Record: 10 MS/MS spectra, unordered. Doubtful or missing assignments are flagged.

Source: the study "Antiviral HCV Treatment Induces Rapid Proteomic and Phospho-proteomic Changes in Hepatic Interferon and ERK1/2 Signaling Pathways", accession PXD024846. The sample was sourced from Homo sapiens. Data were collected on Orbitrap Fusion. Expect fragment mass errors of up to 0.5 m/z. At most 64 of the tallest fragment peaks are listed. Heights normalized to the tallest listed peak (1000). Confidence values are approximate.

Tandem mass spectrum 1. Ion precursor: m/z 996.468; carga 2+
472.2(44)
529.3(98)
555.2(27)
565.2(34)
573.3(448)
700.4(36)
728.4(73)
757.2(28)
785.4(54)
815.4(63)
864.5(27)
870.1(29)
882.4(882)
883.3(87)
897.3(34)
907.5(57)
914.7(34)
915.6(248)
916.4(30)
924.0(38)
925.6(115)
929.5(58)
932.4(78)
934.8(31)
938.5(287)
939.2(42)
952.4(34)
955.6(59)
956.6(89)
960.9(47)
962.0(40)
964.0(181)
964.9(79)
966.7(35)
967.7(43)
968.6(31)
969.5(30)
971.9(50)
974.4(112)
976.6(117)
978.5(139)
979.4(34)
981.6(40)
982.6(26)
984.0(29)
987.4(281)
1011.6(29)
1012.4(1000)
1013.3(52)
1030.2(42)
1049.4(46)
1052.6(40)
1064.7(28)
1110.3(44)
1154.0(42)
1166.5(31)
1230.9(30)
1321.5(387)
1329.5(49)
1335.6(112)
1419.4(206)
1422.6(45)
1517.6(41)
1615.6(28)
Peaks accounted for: 472.2 is y4; 555.2 is y5-H2O; 565.2 is b3; 573.3 is y5; 700.4 is a4; 728.4 is b4; 785.4 is y7; 815.4 is b5; 864.5 is y8-H2O; 882.4 is y8; 883.3 is y8 isotope; 915.6 is a6; 925.6 is b6-H2O; 987.4 is parent-H2O^2; 1012.4 is b7-H3PO4; 1013.3 is b7-H3PO4 isotope; 1049.4 is y9; 1110.3 is b7; 1166.5 is y11-H3PO4; 1321.5 is b10-H3PO4; 1329.5 is y12-H3PO4; 1419.4 is b10; 1422.6 is b11-H3PO4; 1517.6 is y14-H3PO4; 1615.6 is y14
Peptide call: [TMT6plex]-FSTYSQS[Phospho]PPDTPSLR (very likely)

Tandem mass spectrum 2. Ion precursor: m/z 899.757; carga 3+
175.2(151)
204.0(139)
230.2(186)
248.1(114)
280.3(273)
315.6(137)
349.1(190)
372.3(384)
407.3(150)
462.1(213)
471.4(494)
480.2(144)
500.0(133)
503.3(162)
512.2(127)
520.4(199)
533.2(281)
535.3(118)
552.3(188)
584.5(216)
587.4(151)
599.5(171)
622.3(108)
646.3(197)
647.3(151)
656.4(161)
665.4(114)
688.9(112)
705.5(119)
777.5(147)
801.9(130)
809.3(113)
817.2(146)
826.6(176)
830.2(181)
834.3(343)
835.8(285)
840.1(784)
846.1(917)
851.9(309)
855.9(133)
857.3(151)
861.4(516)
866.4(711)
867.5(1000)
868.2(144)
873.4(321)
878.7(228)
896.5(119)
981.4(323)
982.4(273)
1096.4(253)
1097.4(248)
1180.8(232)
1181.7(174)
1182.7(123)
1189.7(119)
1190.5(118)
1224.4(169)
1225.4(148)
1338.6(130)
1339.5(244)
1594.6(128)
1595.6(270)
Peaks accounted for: 175.2 is y1 or y3^2; 349.1 is y3; 372.3 is b3-H3PO4^2; 462.1 is y4; 503.3 is b5-H3PO4^2; 533.2 is y5; 552.3 is b5^2; 587.4 is b1; 646.3 is y6; 656.4 is b2-H2O; 809.3 is y7; 855.9 is y16^2; 866.4 is y8; 981.4 is y9; 1096.4 is y10; 1224.4 is y11; 1225.4 is y11 isotope; 1338.6 is y12; 1594.6 is y15
Peptide call: [TMT6plex]-K[TMT6plex]SS[Phospho]M[Oxidation]DGAQNQDDGYLALSSR (likely); [TMT6plex]-K[TMT6plex]S[Phospho]SM[Oxidation]DGAQNQDDGYLALSSR (long shot)
The fragments leave the site open.

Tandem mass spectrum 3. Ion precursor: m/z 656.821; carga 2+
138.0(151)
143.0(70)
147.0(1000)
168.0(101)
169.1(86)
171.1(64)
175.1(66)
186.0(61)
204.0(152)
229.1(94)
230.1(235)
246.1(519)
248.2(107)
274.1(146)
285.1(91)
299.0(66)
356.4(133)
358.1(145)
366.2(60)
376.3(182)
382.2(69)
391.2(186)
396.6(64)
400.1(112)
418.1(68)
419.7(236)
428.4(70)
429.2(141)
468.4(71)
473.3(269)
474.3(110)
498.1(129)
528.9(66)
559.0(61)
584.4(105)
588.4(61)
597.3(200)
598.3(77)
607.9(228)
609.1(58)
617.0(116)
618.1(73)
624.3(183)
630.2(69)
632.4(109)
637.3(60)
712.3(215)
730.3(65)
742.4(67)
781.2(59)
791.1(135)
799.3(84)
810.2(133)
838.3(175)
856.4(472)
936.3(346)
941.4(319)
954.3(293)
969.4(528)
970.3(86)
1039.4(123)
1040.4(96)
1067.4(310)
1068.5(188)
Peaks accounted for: 147.0 is y1; 229.1 is y2-NH3; 246.1 is y2; 358.1 is b1; 429.2 is b2; 498.1 is b3-H3PO4; 597.3 is b4-H3PO4; 598.3 is b4-H3PO4 isotope; 607.9 is parent-H3PO4^2; 712.3 is b5-H3PO4; 799.3 is b6-H3PO4; 810.2 is b5; 856.4 is b7-H3PO4; 936.3 is b7-H2O; 954.3 is b7; 969.4 is b8-H3PO4; 970.3 is b8-H3PO4 isotope; 1039.4 is a8; 1067.4 is b8
Peptide call: [TMT6plex]-QAS[Phospho]VDSGIVQ (very likely)

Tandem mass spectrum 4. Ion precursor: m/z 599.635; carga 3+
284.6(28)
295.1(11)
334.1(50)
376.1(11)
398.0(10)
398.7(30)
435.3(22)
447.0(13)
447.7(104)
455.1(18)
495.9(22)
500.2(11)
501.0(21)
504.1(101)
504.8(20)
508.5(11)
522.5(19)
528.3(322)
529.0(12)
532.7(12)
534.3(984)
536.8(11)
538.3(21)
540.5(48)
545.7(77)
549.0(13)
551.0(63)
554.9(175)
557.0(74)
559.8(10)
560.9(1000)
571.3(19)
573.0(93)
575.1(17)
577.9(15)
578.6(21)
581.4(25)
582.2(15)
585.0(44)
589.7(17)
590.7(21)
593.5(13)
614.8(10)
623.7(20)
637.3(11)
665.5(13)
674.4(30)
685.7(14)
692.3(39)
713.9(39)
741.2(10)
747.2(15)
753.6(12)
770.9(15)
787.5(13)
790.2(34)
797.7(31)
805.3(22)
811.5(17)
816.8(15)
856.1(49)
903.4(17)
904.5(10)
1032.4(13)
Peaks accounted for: 284.6 is b3-H3PO4^2; 398.7 is b5-H3PO4^2; 435.3 is y3; 447.7 is b5^2; 504.1 is b6^2; 545.7 is b7-H2O^2; 554.9 is b7^2; 692.3 is y6-H3PO4; 790.2 is y6; 805.3 is y7-H3PO4
Peptide call: [TMT6plex]-RLS[Phospho]VELTS[Phospho]SLFR (toss-up); [TMT6plex]-RLS[Phospho]VELTSS[Phospho]LFR (long shot); [TMT6plex]-RLS[Phospho]VELT[Phospho]SSLFR (long shot)
The fragments leave the site open.

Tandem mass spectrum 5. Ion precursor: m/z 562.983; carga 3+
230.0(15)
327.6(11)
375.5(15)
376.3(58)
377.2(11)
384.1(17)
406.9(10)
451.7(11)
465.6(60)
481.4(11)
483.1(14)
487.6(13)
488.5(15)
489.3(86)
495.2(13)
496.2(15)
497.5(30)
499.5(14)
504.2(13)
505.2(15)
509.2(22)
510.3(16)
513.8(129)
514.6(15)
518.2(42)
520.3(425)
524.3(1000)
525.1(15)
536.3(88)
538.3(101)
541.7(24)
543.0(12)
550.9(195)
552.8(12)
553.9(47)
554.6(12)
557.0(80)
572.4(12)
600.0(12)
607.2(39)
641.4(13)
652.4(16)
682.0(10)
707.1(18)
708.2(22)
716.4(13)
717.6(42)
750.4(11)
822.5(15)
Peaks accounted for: 376.3 is y1; 377.2 is y1 isotope; 465.6 is b6^2; 489.3 is y2; 550.9 is b8-H3PO4^2; 553.9 is y8-H3PO4^2; 557.0 is parent-H2O^3; 607.2 is b9-H3PO4^2
Peptide call: [TMT6plex]-RPGNIYST[Phospho]LK[TMT6plex] (very likely); [TMT6plex]-RPGNIYS[Phospho]TLK[TMT6plex] (long shot)
The fragments leave the site open.

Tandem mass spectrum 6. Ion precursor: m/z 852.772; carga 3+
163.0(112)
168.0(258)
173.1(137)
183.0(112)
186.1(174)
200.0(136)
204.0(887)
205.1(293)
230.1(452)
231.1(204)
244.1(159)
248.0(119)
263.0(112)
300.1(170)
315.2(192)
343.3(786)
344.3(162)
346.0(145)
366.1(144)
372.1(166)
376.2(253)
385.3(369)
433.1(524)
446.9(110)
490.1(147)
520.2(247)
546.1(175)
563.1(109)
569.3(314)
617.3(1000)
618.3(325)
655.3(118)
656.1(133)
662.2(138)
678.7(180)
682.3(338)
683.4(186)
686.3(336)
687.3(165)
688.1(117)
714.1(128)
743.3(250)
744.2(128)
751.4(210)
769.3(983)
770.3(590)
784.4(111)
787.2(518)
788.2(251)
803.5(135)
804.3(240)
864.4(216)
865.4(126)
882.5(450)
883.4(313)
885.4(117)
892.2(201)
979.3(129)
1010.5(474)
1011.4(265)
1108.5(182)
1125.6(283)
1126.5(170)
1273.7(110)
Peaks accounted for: 315.2 is a1; 343.3 is b1; 376.2 is y1; 385.3 is b5^2; 433.1 is y2; 520.2 is y3; 569.3 is b3; 617.3 is y4; 618.3 is y4 isotope; 682.3 is b4; 683.4 is b4 isotope; 686.3 is y5-H3PO4; 751.4 is b5-H2O; 769.3 is b5; 770.3 is b5 isotope; 784.4 is y5; 787.2 is b12^2 or y6-H3PO4; 864.4 is b6-H2O; 865.4 is b6-H2O isotope; 882.5 is b6; 883.4 is b6 isotope; 885.4 is y6; 1010.5 is b7; 1011.4 is b7 isotope; 1125.6 is b8; 1126.5 is b8 isotope
Peptide call: [TMT6plex]-IPEISIQDM[Oxidation]TAQVTS[Phospho]PSGK[TMT6plex] (near certain)

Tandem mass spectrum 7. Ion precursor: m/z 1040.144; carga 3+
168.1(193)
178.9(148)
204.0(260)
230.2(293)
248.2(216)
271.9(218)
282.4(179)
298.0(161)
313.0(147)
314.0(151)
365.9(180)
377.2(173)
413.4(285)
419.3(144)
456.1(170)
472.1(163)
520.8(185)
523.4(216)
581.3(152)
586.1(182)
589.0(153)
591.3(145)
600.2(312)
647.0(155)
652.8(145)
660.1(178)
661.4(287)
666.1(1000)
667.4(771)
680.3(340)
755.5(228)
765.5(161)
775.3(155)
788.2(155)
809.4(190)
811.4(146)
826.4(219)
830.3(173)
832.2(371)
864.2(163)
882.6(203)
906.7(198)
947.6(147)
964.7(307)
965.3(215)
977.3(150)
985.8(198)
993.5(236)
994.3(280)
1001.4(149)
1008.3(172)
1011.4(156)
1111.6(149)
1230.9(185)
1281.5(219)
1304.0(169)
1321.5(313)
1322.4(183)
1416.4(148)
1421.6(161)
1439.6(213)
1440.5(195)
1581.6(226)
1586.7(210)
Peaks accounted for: none made
Peptide call: unknown

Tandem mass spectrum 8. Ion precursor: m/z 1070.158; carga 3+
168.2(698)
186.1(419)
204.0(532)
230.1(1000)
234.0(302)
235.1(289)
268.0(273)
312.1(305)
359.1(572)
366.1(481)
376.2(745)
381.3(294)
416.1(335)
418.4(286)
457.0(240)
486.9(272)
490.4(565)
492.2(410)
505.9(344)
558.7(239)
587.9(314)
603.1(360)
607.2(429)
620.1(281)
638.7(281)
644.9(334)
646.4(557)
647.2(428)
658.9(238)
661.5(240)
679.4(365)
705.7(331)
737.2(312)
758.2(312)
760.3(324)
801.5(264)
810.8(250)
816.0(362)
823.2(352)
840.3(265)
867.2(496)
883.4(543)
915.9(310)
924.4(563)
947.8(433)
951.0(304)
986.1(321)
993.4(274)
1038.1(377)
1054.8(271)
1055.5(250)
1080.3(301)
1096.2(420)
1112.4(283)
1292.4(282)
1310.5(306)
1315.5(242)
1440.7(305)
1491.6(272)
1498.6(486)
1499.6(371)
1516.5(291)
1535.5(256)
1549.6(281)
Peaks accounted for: none made
Peptide call: not identified

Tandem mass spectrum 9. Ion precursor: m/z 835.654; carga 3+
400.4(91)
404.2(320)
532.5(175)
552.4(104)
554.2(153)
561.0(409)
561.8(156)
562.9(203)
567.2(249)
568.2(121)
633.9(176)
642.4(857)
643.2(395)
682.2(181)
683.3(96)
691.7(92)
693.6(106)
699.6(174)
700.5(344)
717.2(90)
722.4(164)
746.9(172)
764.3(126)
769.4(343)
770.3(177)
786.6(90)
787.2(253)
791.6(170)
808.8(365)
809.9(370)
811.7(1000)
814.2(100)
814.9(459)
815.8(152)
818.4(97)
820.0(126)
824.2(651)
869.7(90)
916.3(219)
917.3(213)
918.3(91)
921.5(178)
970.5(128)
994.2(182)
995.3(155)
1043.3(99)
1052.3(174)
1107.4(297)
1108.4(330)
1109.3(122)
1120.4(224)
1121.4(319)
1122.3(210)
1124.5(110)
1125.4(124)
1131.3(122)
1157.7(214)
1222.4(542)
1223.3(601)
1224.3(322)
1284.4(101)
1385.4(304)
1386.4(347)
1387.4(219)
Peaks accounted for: 404.2 is y4; 532.5 is y9^2; 561.0 is y10^2; 567.2 is y5; 568.2 is y5 isotope; 642.4 is y11^2; 682.2 is y6; 683.3 is y6 isotope; 699.6 is y12^2; 764.3 is b4; 769.4 is y7; 770.3 is y7 isotope; 820.0 is b12-H3PO4^2; 916.3 is y8; 994.2 is b6; 1107.4 is b7; 1120.4 is y10; 1121.4 is b17-H2O^2; 1222.4 is b8; 1385.4 is b9
Peptide call: [TMT6plex]-S[Phospho]M[Oxidation]GYDDLDYGM[Oxidation]M[Oxidation]SDYGTAR (very likely); [TMT6plex]-SM[Oxidation]GY[Phospho]DDLDYGM[Oxidation]M[Oxidation]SDYGTAR (long shot)
The fragments leave the site open.

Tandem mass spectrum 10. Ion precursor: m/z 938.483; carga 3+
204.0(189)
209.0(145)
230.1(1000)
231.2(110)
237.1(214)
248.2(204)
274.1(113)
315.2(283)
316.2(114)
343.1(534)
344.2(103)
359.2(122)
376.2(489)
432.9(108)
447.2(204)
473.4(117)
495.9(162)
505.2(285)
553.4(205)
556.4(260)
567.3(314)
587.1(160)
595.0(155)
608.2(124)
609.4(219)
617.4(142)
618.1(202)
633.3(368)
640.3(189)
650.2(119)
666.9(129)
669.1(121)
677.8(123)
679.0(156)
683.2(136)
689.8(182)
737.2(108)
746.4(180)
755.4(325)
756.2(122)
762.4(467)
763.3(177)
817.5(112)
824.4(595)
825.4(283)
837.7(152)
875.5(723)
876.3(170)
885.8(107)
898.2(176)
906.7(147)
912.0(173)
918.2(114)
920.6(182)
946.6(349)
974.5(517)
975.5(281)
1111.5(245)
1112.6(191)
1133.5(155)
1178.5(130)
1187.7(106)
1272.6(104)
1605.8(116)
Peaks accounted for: 315.2 is a1; 343.1 is b1; 359.2 is y1-NH3; 376.2 is y1; 505.2 is y2; 553.4 is b3; 556.4 is y7^2; 633.3 is y3; 640.3 is b4; 666.9 is b10^2; 746.4 is b12-H3PO4^2; 755.4 is b5; 756.2 is b5 isotope; 762.4 is y4; 763.3 is y4 isotope; 824.4 is b6-H3PO4 or y19^3; 875.5 is y5; 876.3 is y5 isotope; 898.2 is y13^2; 920.6 is b14^2; 946.6 is y14^2; 974.5 is y6; 975.5 is y6 isotope; 1111.5 is y7; 1112.6 is y7 isotope; 1133.5 is b9-H3PO4; 1178.5 is y18-H2O^2; 1187.7 is y18^2
Peptide call: [TMT6plex]-LPISDS[Phospho]PPDTQEIHVIEQEK[TMT6plex] (near certain)